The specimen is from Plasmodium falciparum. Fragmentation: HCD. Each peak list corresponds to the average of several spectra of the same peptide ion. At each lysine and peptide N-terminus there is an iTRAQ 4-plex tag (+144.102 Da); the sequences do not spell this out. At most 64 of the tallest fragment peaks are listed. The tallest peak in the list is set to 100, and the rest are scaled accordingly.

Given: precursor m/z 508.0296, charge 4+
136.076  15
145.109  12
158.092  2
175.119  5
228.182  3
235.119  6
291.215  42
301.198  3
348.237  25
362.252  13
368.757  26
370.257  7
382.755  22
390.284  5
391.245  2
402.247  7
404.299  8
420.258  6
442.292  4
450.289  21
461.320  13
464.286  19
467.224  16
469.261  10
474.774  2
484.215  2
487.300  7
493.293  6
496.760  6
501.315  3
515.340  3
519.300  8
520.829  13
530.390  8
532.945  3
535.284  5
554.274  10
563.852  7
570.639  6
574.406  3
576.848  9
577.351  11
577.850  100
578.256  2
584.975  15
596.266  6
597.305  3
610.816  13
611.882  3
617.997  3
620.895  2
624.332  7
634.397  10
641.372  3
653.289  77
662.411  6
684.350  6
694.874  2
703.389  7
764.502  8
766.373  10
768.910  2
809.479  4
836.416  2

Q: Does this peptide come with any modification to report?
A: Modifications to report: none.

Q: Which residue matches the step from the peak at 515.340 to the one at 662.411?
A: The step is 147.071; phenylalanine (F) has residue mass 147.068 and matches it.

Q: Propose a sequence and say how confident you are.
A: RITFFIDRPDMMAK
Confidence: 99%
Runners-up: -

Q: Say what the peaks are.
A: 145.109 -> cleaved tag, 291.215 -> y(1), 362.252 -> y(2), 469.261 -> b(10)+++, 484.215 -> int DRPD, 493.293 -> y(3), 496.760 -> y(7)++, 515.340 -> b(3), 519.300 -> b(7)++, 554.274 -> y(8)++, 610.816 -> y(9)++, 624.332 -> y(4), 662.411 -> b(4), 684.350 -> y(10)++, 694.874 -> b(10)-NH3++, 703.389 -> b(10)++, 768.910 -> b(11)++, 809.479 -> b(5), 836.416 -> y(6)

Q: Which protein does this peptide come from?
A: Aminopeptidase N (M1AAP, O96935), residues 325 to 338.

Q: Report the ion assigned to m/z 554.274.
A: The ion at m/z 554.274 is y(8)++, corresponding to the last 8 residues (DRPDMMAK), charge 2+.

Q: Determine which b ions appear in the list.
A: b3, b4, b5, b7, b10 and b11.